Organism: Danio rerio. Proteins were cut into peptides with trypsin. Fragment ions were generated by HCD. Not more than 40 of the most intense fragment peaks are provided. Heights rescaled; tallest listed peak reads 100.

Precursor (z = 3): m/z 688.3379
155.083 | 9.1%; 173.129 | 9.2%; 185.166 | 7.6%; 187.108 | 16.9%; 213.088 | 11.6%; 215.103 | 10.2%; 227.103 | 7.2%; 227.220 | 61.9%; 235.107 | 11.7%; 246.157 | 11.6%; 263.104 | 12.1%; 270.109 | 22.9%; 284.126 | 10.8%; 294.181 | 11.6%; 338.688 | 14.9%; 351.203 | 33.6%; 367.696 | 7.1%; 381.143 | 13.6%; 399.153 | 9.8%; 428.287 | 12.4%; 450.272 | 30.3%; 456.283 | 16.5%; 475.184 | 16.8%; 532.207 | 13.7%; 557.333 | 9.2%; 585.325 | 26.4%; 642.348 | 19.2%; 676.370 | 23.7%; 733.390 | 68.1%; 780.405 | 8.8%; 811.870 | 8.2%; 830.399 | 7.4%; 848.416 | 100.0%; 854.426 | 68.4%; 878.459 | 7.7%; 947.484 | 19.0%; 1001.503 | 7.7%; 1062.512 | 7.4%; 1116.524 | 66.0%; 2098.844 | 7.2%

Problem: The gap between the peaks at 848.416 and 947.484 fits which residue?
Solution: The gap equals 99.068 and corresponds to valine (V), which has a residue mass of 99.068.

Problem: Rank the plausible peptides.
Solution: KVDIEGPDFDVDGPEVGFK
Confidence: 0.99

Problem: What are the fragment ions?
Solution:
y8	848.416
b8	854.426
y7	733.390
b10	1116.524
y3	351.203
y4	450.272
b5	585.325
y6	676.370
internal GPD	270.109
b6	642.348
y9	947.484
internal VD-CO	187.108
internal PDFD	475.184
b4	456.283
y6^2	338.688
a4	428.287
internal DF	263.104
internal DF-CO	235.107
internal PD	213.088
y2	294.181
internal EGP	284.126
internal VD	215.103
internal EGPD	399.153
a5	557.333
internal GP	155.083
b9	1001.503
y10	1062.512
y8-H2O	830.399
internal PE	227.103

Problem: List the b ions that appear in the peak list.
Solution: b4, b5, b6, b8, b9 and b10.